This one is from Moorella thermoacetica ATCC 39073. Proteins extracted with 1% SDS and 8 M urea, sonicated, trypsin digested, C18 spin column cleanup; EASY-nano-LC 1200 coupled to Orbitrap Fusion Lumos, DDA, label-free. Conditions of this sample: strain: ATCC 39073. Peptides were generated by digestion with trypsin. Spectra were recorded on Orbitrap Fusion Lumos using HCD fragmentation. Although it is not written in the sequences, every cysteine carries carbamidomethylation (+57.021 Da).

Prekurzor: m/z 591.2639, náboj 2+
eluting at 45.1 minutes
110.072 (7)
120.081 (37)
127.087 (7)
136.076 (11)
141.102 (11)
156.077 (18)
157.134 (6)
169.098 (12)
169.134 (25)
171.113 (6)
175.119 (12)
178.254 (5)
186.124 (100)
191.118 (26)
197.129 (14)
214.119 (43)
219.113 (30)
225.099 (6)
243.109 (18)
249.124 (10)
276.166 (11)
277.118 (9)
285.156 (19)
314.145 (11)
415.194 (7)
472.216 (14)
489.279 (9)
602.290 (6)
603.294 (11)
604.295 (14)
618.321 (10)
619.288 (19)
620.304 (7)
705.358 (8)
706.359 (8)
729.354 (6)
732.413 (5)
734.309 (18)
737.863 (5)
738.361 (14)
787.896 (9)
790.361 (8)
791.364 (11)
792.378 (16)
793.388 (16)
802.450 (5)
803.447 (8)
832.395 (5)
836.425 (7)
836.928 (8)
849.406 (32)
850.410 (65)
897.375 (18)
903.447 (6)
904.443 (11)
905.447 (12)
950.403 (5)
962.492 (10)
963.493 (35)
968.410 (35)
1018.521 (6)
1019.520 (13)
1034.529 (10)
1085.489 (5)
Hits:
1. NVAYDFGTASH - firm
Formula: C52H72N14O18
Theoretical neutral mass: 1180.5149 Da
Precursor mass error: -1.4 ppm
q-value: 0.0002
Neutral mass: 1180.513 Da
Termini: one end was not made by the enzyme
Identified fragments:
110.072: H immonium
120.081: F immonium
136.076: Y immonium
156.077: y1
186.124: a2
214.119: b2
225.099: y2-H2O
243.109: y2
285.156: b3
314.145: y3
415.194: y4
472.216: y5
619.288: y6
734.309: y7
897.375: y8
950.403: y9-H2O
968.410: y9